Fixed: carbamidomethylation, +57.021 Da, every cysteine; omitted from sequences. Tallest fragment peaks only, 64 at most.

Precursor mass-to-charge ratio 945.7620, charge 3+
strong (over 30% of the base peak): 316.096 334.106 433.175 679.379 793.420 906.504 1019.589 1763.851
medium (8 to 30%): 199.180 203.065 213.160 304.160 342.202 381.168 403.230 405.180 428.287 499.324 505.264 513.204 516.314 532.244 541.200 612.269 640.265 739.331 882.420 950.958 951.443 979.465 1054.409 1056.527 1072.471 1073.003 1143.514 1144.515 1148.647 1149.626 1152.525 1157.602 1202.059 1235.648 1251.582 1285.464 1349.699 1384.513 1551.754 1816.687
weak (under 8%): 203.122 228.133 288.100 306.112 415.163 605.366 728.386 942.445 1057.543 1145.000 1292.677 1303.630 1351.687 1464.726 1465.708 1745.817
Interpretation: DSMVVCWGHPDSDGGSEIINYIVER, 0.99
Mods: only the fixed ones; Calculated monoisotopic mass: 2834.2640 Da; Matched intensity: 78%; Cleavages seen: 20 of 24; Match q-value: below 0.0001; Measured neutral mass: 2834.264 Da
Fragment ions: 203.065 b2, 213.160 IV internal, 228.133 IN internal, 304.160 y2, 306.112 a3, 316.096 b3-H2O, 334.106 b3, 342.202 IVE internal, 381.168 WGH internal, 403.230 y3, 405.180 a4, 415.163 b4-H2O, 433.175 b4, 505.264 YIVE internal, 516.314 y4, 532.244 b5, 541.200 CWGH internal, 679.379 y5, 793.420 y6, 882.420 y16++, 906.504 y7, 942.445 y17-NH3++, 950.958 y17++, 979.465 y18++, 1019.589 y8, 1054.409 b9-H2O, 1143.514 y20-H2O++, 1148.647 y9, 1152.525 y20++, 1202.059 y21++, 1235.648 y10, 1251.582 y22++, 1292.677 y11, 1349.699 y12, 1464.726 y13, 1551.754 y14, 1745.817 y16-H2O, 1763.851 y16, 1816.687 b17

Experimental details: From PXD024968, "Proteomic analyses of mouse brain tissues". The sample was taken from Mus musculus. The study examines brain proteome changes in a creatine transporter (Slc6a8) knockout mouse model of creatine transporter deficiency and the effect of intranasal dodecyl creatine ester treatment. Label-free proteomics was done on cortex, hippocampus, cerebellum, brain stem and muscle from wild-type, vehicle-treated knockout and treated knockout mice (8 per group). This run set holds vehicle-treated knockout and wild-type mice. Protein digestion was performed with trypsin. The fragmentation method was HCD, and the measurements were made on Q Exactive HF.